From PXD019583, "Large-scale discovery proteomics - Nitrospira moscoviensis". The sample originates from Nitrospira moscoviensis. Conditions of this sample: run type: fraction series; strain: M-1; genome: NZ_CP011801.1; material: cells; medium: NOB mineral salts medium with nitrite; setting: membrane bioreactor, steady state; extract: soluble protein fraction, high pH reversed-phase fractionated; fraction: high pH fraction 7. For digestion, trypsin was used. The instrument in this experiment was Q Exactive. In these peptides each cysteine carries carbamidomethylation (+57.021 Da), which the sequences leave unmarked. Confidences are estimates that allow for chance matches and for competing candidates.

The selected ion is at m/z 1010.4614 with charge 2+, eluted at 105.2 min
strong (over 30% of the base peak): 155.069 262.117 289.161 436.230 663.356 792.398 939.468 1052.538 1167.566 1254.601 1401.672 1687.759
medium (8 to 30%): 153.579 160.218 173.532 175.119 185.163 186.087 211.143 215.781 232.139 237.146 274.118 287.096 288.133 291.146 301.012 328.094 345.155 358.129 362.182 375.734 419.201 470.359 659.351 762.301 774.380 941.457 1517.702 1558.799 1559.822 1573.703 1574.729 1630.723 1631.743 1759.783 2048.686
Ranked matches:
  GGFAGGGDFSDIFENLFGGR 0.99
Modifications: none
Formula: C91H126N24O29
Calculated mass: 2018.9123 Da
Precursor error: -2.0 ppm
Explained intensity: 63%
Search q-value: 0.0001
Protein match: Chaperone protein DnaJ (dnaJ, A0A0K2GHP4)
Protein positions: 104-123
Order not shown by the fragments: G1-F3, G7-D8, N15-L16
Annotated peaks:
mz,ion
175.119,y(1)
186.087,internal AGG
232.139,y(2)
262.117,b(3)
287.096,internal GGGD
289.161,y(3)
419.201,y(4)-NH3
436.230,y(4)
663.356,y(6)
774.380,y(7)-H2O
792.398,y(7)
939.468,y(8)
1052.538,y(9)
1167.566,y(10)
1254.601,y(11)
1401.672,y(12)
1573.703,y(14)
1630.723,y(15)
1687.759,y(16)